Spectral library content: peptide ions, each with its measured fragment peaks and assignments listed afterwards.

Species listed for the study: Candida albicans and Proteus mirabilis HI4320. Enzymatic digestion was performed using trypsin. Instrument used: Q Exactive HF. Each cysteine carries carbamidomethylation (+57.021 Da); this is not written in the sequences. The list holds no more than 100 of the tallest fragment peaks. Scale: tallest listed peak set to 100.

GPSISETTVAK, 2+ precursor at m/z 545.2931
120.081 6
127.087 100 a(2)
129.102 21 y(1)-H2O
130.086 16 y(1)-NH3
136.075 10
143.118 4
147.113 20 y(1)
155.067 6
155.081 79 b(2)
155.118 16
157.097 7 int(PS-CO)
167.081 12 int(PS-H2O)
173.055 7
173.128 34
175.120 5
183.113 5
185.092 23 int(PS)
189.087 5 int(SE-CO)
197.091 17
200.138 8 y(2)-H2O
201.123 15 y(2)-NH3
203.102 6 int(TT)
214.119 4 a(3)
217.082 18 int(SE)
218.002 5
218.150 40 y(2)
224.103 61 b(3)-H2O
242.113 70 b(3)
254.149 3
260.105 4
284.160 10
291.181 6
300.117 9 int(SET-H2O)
302.801 7
302.837 5
309.191 30
311.135 5
314.132 6
317.217 23 y(3)
318.128 12 int(SET)
322.186 6
327.203 15
337.187 5 b(4)-H2O
373.211 5
383.155 19
401.167 34
413.200 7
418.266 16 y(4)
419.176 5 int(SETT)
427.327 3
454.181 4
456.210 4
472.237 4
482.224 13
490.248 4
500.232 18
514.244 4
518.247 9
519.312 16 y(5)
553.258 4 b(6)-H2O
565.268 4
571.263 6
583.271 8
584.267 4
601.279 6
615.319 14
648.352 11 y(6)
650.301 4
682.346 4
683.362 4
717.377 5 y(7)-H2O
735.387 65 y(7)
829.452 4
848.473 17 y(8)
873.449 3
935.502 26 y(9)
996.987 3
1121.485 3
Reliability: 99%

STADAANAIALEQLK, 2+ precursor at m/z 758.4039
120.080 25
127.086 30
129.066 7
129.102 27 y(1)-H2O
130.086 16 y(1)-NH3
133.043 33
136.075 11
141.066 12
143.081 36
145.097 9
147.113 29 y(1)
155.081 100
157.133 12
158.092 14
159.076 15
161.092 34 a(2)
171.076 88 b(2)-H2O
173.091 15
175.119 20
178.064 15
185.129 21
186.087 25
187.071 32
187.108 8
189.086 49 b(2)
197.091 8
197.127 9
212.102 8
214.154 9
215.101 9
224.103 8
230.113 8
240.097 19
242.113 39 b(3)-H2O
242.149 10
256.165 8 int(AIA)
257.124 28 int(AAN)
258.107 54 int(ADA)
260.196 27 y(2)
268.132 7
268.165 31
283.139 8
285.191 11
288.118 19 int(TAD)
289.096 19
298.212 10 int(IAL)
299.172 17 int(NAI)
313.150 8
314.171 11 int(ALE)
318.119 8
325.185 11
327.128 10
328.161 17 int(AANA)
329.143 8 int(ADAA)
337.189 10
339.127 15
353.181 15 int(LEQ-H2O)
357.139 23 b(4)-H2O
370.205 19 int(ANAI)
370.246 20 y(3)-H2O
371.190 19 int(LEQ)
371.237 27
372.136 13
375.148 34 b(4)
382.167 8
388.255 33 y(3)
396.224 8
400.197 12
401.166 13
410.165 22
424.214 12
428.183 28
432.164 15
441.246 10
442.229 24 int(ALEQ)
443.188 13
446.188 11 b(5)
449.191 30
484.279 10 int(LEQL)
499.210 10 b(6)-H2O
499.287 19 y(4)-H2O
517.298 40 y(4)
555.314 14
595.232 10
610.282 8
612.250 48
614.247 10 b(7)-NH3
630.382 33 y(5)
639.292 15
701.417 78 y(6)
702.295 8 b(8)
711.320 28
814.505 48 y(7)
858.392 40
885.534 26 y(8)
959.437 36
999.580 29 y(9)
1070.617 16 y(10)
1087.488 18
1247.519 13
Reliability: 99%

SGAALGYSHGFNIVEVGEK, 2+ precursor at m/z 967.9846
120.081 15 immonium F
122.361 14
129.102 53 y(1)-H2O
130.086 38 y(1)-NH3
136.076 23 immonium Y
145.061 39 b(2)
147.113 51 y(1)
171.077 23
175.118 15
177.714 12
185.167 15
200.139 14
201.122 14
202.513 15
216.099 100 b(3)
258.145 20 y(2)-H2O
260.060 14
287.134 66 b(4)
302.795 26
313.188 17 int(GAAL)
324.158 13
333.177 92 y(3)
355.197 20
372.223 21 a(5)
400.219 18 b(5)
405.177 15
432.245 71 y(4)
439.235 13 b(6)-H2O
457.236 18 b(6)
518.268 17
561.292 36 y(5)
660.359 26 y(6)
739.488 14
763.310 22
876.390 25
956.527 17
1034.540 21 y(9)
1091.564 27 y(10)
1163.514 18
1228.624 17 y(11)
1288.640 19
1315.666 24 y(12)
Reliability: 99%

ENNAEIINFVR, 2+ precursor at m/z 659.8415
120.081 77 immonium F
129.102 28
130.068 10
130.087 7
136.076 68
139.050 6
141.067 7
155.118 12
157.061 6
157.097 8
158.092 25 y(1)-NH3
159.113 10
169.134 30
171.077 6
173.092 6 int(AE-CO)
175.119 65 y(1)
181.062 13
183.113 14
183.149 6
186.088 14 int(NA)
191.118 15
197.129 18
199.071 17
201.087 6 int(AE)
201.124 21
208.072 16
209.056 11
215.085 36
215.140 15 int(EI-CO)
216.100 6 a(2)
219.113 9
223.107 6
223.156 6
225.098 16
226.083 44 b(2)-H2O
227.065 7 b(2)-NH3
228.134 17 int(IN)
229.094 10 int(NN)
229.118 8
234.122 7 int(NF-CO)
234.146 10
239.114 7
243.134 8 int(EI)
244.092 26 b(2)
257.160 8 y(2)-NH3
262.119 11 int(NF)
262.150 8
271.141 15
274.187 11 y(2)
286.159 9
295.104 16
300.129 8 int(NNA)
301.129 8
312.127 9
315.131 8 int(NAE)
319.173 7
323.100 27
338.183 8
340.125 53 b(3)-H2O
341.112 18 b(3)-NH3
341.218 10 int(IIN)
342.176 14
349.115 22
358.136 15 b(3)
361.188 7 int(NFV)
366.139 8
375.203 11 int(INF)
383.167 7
384.154 11
394.136 14
404.231 7 y(3)-NH3
411.163 22 b(4)-H2O
412.151 8 b(4)-NH3
421.256 21 y(3)
430.264 11
443.200 16
451.266 7
495.187 6
508.219 8
518.275 19 y(4)-NH3
522.305 9
524.162 6
535.299 54 y(4)
541.193 6 b(5)-NH3
599.322 7
648.383 91 y(5)
751.334 12
761.467 94 y(6)
793.456 6
795.425 10
864.425 26
872.495 18 y(7)-H2O
890.509 100 y(7)
909.456 6
911.464 7
961.548 27 y(8)
998.484 10
1058.571 9 y(9)-NH3
1075.587 19 y(9)
1099.524 7
Reliability: 99%